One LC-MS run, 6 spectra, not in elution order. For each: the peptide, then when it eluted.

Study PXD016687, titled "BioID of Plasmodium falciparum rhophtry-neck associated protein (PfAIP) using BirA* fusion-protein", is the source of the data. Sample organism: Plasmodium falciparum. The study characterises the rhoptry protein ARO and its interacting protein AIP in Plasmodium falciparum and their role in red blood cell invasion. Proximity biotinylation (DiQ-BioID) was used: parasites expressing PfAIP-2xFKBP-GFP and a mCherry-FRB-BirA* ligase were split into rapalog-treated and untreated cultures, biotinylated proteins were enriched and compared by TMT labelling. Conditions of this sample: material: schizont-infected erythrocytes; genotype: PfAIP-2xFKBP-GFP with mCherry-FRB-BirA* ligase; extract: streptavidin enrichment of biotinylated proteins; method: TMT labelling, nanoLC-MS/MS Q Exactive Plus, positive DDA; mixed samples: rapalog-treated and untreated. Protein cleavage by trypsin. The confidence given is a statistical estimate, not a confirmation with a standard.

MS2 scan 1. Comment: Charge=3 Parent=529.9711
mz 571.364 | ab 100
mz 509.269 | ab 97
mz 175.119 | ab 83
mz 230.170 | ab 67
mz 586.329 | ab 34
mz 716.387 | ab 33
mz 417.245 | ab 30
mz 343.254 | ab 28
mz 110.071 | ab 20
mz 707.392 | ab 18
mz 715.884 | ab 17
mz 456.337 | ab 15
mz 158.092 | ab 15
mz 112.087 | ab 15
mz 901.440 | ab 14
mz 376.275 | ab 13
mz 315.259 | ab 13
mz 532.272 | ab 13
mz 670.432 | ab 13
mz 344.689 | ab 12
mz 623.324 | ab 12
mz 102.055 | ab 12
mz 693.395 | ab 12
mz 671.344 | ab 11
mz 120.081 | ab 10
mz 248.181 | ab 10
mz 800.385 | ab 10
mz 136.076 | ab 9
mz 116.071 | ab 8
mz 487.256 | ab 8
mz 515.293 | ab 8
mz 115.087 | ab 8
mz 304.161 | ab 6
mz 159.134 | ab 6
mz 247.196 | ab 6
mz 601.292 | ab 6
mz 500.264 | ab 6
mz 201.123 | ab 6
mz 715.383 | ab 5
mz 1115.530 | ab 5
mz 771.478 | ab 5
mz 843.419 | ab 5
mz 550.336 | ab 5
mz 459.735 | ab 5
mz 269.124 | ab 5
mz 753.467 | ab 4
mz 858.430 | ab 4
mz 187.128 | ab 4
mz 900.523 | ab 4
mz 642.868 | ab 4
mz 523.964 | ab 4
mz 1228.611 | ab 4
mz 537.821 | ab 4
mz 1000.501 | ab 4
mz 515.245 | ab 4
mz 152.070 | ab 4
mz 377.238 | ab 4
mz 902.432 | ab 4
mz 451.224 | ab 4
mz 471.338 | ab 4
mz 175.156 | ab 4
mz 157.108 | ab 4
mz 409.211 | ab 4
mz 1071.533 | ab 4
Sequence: [TMT6plex]-IIDVTERDIER
Assignment confidence: 99%
Assigned peaks: 102.055 [imm(E)]; 112.087 [imm(R-NH3)]; 157.108 [y(1)-H2O+]; 158.092 [y(1)-NH3+]; 175.119 [y(1)+]; 201.123 [internal VT]; 230.170 [intact tag]; 304.161 [y(2)+]; 315.259 [a(1)+]; 343.254 [b(1)+]; 344.689 [y(5)++]; 409.211 [y(6)++]; 417.245 [y(3)+]; 451.224 [y(7)-NH3++]; 456.337 [b(2)+]; 459.735 [y(7)++]; 500.264 [y(8)-H2O++]; 509.269 [y(8)++]; 515.245 [y(4)-NH3+]; 523.964 [parent-H2O+++]; 532.272 [y(4)+]; 571.364 [b(3)+]; 586.329 [b(8)++]; 623.324 [y(10)++]; 642.868 [b(9)++]; 670.432 [b(4)+]; 671.344 [y(5)-NH3+]; 707.392 [b(10)++]; 753.467 [b(5)-H2O+]; 771.478 [b(5)+]; 800.385 [y(6)-NH3+]; 900.523 [b(6)+]; 901.440 [y(7)-NH3+]; 1000.501 [y(8)-NH3+]; 1115.530 [y(9)-NH3+]; 1228.611 [y(10)-NH3+]
tR = 66.8 min

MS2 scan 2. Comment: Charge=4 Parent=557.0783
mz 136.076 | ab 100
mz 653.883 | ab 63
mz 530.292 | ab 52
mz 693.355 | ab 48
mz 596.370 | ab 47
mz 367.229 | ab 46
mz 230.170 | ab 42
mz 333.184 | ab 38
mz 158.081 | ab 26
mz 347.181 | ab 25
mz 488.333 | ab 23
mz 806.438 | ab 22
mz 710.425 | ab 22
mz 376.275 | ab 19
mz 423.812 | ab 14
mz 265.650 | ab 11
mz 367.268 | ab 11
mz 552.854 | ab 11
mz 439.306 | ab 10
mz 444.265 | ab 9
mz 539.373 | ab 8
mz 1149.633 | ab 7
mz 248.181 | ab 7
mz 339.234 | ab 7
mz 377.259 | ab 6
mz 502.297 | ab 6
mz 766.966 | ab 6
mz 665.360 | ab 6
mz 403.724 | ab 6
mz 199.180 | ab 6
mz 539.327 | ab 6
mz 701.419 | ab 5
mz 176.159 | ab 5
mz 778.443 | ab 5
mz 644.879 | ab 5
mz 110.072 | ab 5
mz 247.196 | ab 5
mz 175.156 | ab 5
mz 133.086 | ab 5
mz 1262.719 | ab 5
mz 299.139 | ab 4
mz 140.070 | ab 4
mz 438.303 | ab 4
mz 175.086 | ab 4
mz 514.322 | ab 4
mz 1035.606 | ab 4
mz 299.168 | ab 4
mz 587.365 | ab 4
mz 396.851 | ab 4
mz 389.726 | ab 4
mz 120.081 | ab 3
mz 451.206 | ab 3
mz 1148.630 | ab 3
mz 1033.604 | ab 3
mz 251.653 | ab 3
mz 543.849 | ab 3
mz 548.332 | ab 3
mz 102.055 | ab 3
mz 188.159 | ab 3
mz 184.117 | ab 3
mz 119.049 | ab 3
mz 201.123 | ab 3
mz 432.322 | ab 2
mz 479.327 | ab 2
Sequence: [TMT6plex]-HYYLLDSEELK[TMT6plex]K[TMT6plex]
Assignment confidence: 99%
Assigned peaks: 102.055 [imm(E)]; 110.072 [imm(H)]; 136.076 [imm(Y)]; 184.117 [b(1)++]; 230.170 [intact tag]; 265.650 [b(2)++]; 339.234 [a(1)+]; 347.181 [b(3)++]; 367.229 [b(1)+]; 367.268 [y(2)++]; 376.275 [y(1)+]; 403.724 [b(4)++]; 423.812 [y(3)++]; 479.327 [y(4)-H2O++]; 488.333 [y(4)++]; 502.297 [a(2)+]; 530.292 [b(2)+]; 543.849 [y(5)-H2O++]; 552.854 [y(5)++]; 587.365 [y(6)-H2O++]; 596.370 [y(6)++]; 644.879 [y(7)-H2O++]; 653.883 [y(7)++]; 665.360 [a(3)+]; 693.355 [b(3)+]; 701.419 [y(8)-H2O++]; 710.425 [y(8)++]; 766.966 [y(9)++]; 778.443 [a(4)+]; 806.438 [b(4)+]
tR = 74.8 min

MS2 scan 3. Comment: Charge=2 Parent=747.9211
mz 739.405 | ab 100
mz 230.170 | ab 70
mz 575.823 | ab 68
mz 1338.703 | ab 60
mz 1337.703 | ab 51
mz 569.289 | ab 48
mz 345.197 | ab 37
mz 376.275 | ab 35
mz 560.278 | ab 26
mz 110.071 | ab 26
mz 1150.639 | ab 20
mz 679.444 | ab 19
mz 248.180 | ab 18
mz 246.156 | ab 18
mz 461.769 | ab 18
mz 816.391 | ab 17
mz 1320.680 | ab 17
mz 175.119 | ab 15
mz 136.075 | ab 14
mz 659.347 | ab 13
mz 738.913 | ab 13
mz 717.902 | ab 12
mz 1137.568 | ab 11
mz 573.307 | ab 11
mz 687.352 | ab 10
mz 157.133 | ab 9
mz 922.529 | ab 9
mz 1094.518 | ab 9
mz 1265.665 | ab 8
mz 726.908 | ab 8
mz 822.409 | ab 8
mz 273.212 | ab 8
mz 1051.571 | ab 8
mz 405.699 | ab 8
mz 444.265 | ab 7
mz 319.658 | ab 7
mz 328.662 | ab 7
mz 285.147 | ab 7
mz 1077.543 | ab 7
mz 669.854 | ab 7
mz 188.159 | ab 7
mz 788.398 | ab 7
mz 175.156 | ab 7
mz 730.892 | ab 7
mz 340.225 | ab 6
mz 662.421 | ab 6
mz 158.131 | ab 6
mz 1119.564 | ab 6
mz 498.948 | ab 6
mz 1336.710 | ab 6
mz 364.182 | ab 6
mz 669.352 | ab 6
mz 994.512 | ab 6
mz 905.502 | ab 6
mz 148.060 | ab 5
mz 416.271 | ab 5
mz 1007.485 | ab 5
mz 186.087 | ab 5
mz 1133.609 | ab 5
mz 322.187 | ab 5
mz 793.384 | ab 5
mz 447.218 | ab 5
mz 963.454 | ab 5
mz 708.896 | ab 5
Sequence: [TMT6plex]-DVENEFRK[TMT6plex]
Assignment confidence: 99%
Assigned peaks: 230.170 [intact tag]; 345.197 [b(1)+]; 376.275 [y(1)+]; 416.271 [a(2)+]; 444.265 [b(2)+]; 461.769 [y(5)++]; 560.278 [b(7)++]; 573.307 [b(3)+]; 575.823 [y(7)++]; 662.421 [y(3)-NH3+]; 679.444 [y(3)+]; 687.352 [b(4)+]; 738.913 [parent-H2O++]; 739.405 [parent-NH3++]; 788.398 [a(5)+]; 816.391 [b(5)+]; 905.502 [y(5)-NH3+]; 922.529 [y(5)+]; 963.454 [b(6)+]; 1051.571 [y(6)+]; 1119.564 [b(7)+]; 1133.609 [y(7)-NH3+]; 1150.639 [y(7)+]
tR = 45.4 min

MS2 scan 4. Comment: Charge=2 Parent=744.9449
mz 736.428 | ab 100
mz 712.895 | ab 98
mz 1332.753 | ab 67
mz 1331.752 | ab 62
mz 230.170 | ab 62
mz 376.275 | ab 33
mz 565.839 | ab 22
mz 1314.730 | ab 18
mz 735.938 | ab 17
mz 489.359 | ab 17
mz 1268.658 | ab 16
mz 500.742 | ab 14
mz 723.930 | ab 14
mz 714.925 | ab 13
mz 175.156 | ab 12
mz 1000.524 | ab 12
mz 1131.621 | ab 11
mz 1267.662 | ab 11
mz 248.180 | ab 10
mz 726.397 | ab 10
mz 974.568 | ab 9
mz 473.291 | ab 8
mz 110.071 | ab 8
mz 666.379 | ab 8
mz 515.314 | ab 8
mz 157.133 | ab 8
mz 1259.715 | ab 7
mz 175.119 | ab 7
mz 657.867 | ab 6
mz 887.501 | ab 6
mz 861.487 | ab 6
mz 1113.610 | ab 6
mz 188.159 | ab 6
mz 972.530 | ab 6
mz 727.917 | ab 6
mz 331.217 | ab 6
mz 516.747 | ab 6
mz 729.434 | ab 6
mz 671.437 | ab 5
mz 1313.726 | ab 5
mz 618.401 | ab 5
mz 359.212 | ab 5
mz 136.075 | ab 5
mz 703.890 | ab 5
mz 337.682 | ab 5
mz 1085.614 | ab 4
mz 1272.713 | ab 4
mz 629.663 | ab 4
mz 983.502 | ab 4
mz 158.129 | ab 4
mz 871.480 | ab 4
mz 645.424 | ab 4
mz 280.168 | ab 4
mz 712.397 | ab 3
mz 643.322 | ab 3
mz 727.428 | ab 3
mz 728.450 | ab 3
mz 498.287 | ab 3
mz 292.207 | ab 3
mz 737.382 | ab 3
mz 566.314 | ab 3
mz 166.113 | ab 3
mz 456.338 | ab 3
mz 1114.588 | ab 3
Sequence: [TMT6plex]-ERLDQELK[TMT6plex]
Assignment confidence: 95%
Assigned peaks: 230.170 [intact tag]; 331.217 [a(1)+]; 359.212 [b(1)+]; 376.275 [y(1)+]; 489.359 [y(2)+]; 498.287 [b(2)-NH3+]; 515.314 [b(2)+]; 565.839 [y(7)++]; 618.401 [y(3)+]; 726.397 [b(4)-NH3+]; 728.450 [y(4)-H2O+]; 729.434 [y(4)-NH3+]; 735.938 [parent-H2O++]; 736.428 [parent-NH3++]; 861.487 [y(5)+]; 871.480 [b(5)+]; 972.530 [a(6)+]; 974.568 [y(6)+]; 983.502 [b(6)-NH3+]; 1000.524 [b(6)+]; 1085.614 [a(7)+]; 1113.610 [b(7)+]
tR = 44.6 min

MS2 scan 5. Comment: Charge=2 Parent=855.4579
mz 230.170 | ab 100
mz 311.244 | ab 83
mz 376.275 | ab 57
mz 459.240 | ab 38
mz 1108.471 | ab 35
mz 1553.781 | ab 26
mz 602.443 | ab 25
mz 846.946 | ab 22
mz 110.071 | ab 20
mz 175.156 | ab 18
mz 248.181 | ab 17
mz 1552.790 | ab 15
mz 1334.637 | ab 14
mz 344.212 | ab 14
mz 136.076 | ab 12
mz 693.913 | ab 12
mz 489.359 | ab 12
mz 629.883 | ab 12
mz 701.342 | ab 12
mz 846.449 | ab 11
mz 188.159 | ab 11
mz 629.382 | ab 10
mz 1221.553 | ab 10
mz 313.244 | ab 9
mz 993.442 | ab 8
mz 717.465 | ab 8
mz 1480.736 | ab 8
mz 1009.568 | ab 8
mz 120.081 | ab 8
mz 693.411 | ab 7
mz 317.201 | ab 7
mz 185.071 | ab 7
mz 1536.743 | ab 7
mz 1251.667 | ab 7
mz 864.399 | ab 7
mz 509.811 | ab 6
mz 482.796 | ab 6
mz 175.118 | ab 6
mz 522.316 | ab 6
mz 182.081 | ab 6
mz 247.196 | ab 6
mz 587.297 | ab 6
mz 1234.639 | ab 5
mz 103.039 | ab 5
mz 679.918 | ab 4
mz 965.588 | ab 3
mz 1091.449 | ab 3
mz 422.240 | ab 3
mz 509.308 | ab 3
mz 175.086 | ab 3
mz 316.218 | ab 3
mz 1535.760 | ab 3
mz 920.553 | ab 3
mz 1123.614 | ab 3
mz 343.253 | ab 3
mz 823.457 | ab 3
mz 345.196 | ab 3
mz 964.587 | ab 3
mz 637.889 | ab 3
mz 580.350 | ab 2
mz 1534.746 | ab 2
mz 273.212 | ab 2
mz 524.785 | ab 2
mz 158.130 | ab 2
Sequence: [TMT6plex]-NDQNYEDLLK[TMT6plex]
Assignment confidence: 99%
Assigned peaks: 136.076 [imm(Y)]; 230.170 [intact tag]; 316.218 [a(1)+]; 344.212 [b(1)+]; 376.275 [y(1)+]; 459.240 [b(2)+]; 489.359 [y(2)+]; 587.297 [b(3)+]; 602.443 [y(3)+]; 701.342 [b(4)+]; 717.465 [y(4)+]; 846.449 [parent-H2O++]; 846.946 [parent-NH3++]; 864.399 [b(5)+]; 993.442 [b(6)+]; 1009.568 [y(6)+]; 1091.449 [b(7)-NH3+]; 1108.471 [b(7)+]; 1123.614 [y(7)+]; 1221.553 [b(8)+]; 1234.639 [y(8)-NH3+]; 1251.667 [y(8)+]; 1334.637 [b(9)+]
tR = 73.8 min

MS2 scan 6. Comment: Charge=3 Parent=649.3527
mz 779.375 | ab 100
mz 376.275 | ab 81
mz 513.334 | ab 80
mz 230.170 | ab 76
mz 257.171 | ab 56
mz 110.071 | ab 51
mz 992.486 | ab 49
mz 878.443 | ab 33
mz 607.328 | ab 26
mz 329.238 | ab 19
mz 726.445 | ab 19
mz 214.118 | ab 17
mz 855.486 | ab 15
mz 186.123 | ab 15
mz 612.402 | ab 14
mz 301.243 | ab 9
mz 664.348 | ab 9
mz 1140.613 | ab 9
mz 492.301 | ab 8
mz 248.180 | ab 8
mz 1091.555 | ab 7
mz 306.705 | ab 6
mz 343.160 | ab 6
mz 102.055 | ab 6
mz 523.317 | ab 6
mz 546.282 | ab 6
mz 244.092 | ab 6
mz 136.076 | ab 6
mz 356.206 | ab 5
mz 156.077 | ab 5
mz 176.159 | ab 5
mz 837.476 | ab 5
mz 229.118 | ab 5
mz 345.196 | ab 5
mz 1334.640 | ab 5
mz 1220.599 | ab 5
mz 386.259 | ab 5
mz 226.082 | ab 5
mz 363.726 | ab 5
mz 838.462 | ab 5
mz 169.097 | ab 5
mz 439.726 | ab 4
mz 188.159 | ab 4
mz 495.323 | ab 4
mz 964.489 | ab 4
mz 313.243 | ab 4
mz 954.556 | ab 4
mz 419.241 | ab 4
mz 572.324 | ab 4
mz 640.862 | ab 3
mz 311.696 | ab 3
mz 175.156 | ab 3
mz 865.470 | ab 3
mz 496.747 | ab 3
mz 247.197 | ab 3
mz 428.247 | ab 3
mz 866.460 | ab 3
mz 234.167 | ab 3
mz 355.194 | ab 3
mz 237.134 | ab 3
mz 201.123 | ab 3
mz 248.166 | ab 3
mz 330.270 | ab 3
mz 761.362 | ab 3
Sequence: [TMT6plex]-VYDGDVNVENVHK[TMT6plex]
Assignment confidence: 99%
Assigned peaks: 102.055 [imm(E)]; 110.071 [imm(H)]; 136.076 [imm(Y)]; 186.123 [internal VN-CO]; 201.123 [internal VE-CO]; 214.118 [internal VN]; 226.082 [internal EN-H2O]; 229.118 [internal VE]; 230.170 [intact tag]; 237.134 [internal VH]; 244.092 [internal EN]; 257.171 [y(2)++]; 301.243 [a(1)+]; 306.705 [y(3)++]; 329.238 [b(1)+]; 343.160 [internal NVE]; 363.726 [y(4)++]; 376.275 [y(1)+]; 419.241 [y(5)-H2O++]; 428.247 [y(5)++]; 492.301 [b(2)+]; 495.323 [y(2)-H2O+]; 513.334 [y(2)+]; 607.328 [b(3)+]; 612.402 [y(3)+]; 664.348 [b(4)+]; 726.445 [y(4)+]; 761.362 [b(5)-H2O+]; 779.375 [b(5)+]; 837.476 [y(5)-H2O+]; 838.462 [y(5)-NH3+]; 855.486 [y(5)+]; 878.443 [b(6)+]; 954.556 [y(6)+]; 964.489 [a(7)+]; 992.486 [b(7)+]; 1091.555 [b(8)+]; 1220.599 [b(9)+]; 1334.640 [b(10)+]
tR = 56.2 min